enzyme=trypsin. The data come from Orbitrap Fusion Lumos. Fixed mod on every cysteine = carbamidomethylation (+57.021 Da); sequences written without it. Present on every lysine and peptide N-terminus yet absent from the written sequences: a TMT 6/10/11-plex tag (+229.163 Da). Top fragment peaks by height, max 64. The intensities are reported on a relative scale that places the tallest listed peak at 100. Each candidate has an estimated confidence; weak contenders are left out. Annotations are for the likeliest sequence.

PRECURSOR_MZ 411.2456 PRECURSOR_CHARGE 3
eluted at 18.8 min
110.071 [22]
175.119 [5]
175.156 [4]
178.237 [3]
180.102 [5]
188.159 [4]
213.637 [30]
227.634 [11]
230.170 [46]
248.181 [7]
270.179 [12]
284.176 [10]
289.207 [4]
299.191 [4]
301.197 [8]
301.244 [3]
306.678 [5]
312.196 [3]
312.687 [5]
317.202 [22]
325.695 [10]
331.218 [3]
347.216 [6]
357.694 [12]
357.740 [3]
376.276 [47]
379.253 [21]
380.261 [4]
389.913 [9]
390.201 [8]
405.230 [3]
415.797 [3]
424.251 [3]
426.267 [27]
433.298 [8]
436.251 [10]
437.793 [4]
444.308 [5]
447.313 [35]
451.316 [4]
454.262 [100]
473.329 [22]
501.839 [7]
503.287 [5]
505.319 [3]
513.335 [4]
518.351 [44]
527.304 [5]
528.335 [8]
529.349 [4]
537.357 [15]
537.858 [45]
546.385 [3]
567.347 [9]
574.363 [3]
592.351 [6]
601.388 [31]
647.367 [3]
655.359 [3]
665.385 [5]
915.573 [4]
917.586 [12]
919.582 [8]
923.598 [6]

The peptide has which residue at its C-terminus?
Lysine, K.

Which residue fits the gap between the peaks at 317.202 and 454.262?
They sit 137.060 apart, and that matches histidine (H) (residue mass 137.059).

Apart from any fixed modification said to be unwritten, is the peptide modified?
Yes, as follows: oxidation on M4.

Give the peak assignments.
y(1)+ 376.276
y(2)+ 447.313
y(3)+ 518.351
y(4)+ 665.385
b(1)+ 317.202
b(2)+ 454.262
b(2)++ 227.634
b(3)+ 567.347
b(3)++ 284.176
b(4)++ 357.694
y(4)-CH4SO+ 601.388
b(2)-H2O+ 436.251
a(1)+ 289.207
a(2)+ 426.267
parent-CH4SO+++ 389.913
imm H 110.071
intact tag 230.170

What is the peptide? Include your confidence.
{"SHIM[Oxidation]AAK": "confident"}

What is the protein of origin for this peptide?
T-complex protein 1 subunit epsilon (CCT5, A0ABI7YZ56), residues 36 to 42.

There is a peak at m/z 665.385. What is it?
Ion: y(4)+. m/z: 665.385. Corresponds to the last 4 residues (MAAK), charge 1+.

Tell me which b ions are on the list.
b1, b2, b3 and b4.